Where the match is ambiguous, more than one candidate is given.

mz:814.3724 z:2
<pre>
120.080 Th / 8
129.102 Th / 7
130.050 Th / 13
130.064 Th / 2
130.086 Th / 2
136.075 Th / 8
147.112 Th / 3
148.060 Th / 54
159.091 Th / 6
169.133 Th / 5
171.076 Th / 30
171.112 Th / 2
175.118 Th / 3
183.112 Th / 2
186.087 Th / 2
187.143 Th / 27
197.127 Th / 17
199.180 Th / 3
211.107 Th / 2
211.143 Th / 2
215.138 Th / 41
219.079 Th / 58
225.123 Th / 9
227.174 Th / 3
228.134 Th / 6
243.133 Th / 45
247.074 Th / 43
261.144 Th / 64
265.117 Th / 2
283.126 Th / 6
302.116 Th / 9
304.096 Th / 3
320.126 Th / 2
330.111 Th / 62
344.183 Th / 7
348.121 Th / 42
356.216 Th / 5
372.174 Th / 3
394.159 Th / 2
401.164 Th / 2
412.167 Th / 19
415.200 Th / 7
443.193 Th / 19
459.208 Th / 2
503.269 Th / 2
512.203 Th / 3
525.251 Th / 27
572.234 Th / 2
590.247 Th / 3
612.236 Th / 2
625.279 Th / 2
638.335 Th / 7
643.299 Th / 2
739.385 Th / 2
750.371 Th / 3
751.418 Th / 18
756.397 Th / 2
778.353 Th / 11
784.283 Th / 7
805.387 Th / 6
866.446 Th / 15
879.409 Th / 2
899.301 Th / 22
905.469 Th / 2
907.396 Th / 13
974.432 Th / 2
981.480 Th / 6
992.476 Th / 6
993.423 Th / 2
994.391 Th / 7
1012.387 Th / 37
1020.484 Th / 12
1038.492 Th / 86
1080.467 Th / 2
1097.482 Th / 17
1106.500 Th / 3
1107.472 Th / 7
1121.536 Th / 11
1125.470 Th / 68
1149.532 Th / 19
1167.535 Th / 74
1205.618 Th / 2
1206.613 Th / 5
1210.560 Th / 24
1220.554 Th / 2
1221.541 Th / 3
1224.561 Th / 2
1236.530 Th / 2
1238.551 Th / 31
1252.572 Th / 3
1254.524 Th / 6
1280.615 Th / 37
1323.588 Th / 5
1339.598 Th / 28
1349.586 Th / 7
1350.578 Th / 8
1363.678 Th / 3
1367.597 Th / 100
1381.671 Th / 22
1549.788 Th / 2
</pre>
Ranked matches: {"DMTLEGDDLILEIE and a sodium ion in place of a proton (+21.982 Da), position not fixed by the fragments": "fairly confident, 90%"}
Measured neutral mass: 1626.730 Da
Matched peaks: y1-H2O = 130.05, y1 = 148.06, int(TL-CO) = 187.14, int(TL-H2O) = 197.13, int(LI-CO) = 199.18, int(TL) = 215.14, a2 = 219.08, int(LI) = 227.17, y2-H2O = 243.13, b2 = 247.07, y2 = 261.14, a3 = 320.13, b3-H2O = 330.11, int(TLE) = 344.18, b3 = 348.12, int(ILE) = 356.22, y3-H2O = 372.17, b4-H2O = 443.19, y4 = 503.27, b5-H2O = 572.23, b5 = 590.25, y7 = 866.45, b8 = 899.30, y8 = 981.48, b9 = 1012.39, y9-H2O = 1020.48, y9 = 1038.49, a10 = 1097.48, b10 = 1125.47, y10-H2O = 1149.53, y10 = 1167.54, a11 = 1210.56, b11-H2O = 1220.55, b11 = 1238.55, y11 = 1280.62, a12 = 1339.60, b12-H2O = 1349.59, b12-H2O iso1 = 1350.58, b12 = 1367.60, y12 = 1381.67

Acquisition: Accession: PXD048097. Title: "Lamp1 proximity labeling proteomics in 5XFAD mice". The sample comes from Mus musculus. The protease used was trypsin. Data were collected with HCD fragmentation on Q Exactive.